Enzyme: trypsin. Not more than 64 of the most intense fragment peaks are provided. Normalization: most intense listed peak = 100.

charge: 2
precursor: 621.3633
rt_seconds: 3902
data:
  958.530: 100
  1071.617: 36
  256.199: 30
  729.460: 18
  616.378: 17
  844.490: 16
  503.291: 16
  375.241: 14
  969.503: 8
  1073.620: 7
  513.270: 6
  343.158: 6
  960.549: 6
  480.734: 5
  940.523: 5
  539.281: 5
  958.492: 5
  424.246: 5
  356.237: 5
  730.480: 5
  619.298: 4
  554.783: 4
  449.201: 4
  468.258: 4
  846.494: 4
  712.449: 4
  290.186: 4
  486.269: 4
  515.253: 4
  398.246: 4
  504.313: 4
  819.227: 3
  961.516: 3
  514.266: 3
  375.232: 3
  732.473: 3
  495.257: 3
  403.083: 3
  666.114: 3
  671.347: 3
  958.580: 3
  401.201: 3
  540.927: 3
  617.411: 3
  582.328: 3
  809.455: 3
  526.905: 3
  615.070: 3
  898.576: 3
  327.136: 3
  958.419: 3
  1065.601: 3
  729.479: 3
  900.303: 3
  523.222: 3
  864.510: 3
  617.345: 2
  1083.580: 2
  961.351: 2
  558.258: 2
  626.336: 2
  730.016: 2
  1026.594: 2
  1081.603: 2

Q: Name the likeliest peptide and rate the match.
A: (+57.02)-IINDLLQSLR (confidence 85%); something else (confidence 15%)

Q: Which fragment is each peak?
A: 958.530 y8; 1071.617 y9; 256.199 a2; 729.460 y6; 616.378 y5; 844.490 y7; 503.291 y4; 513.270 b4; 940.523 y8-H2O; 712.449 y6-NH3; 486.269 y4-NH3; 398.246 b3; 375.232 y3; 495.257 b4-H2O

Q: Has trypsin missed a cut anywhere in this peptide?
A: Zero.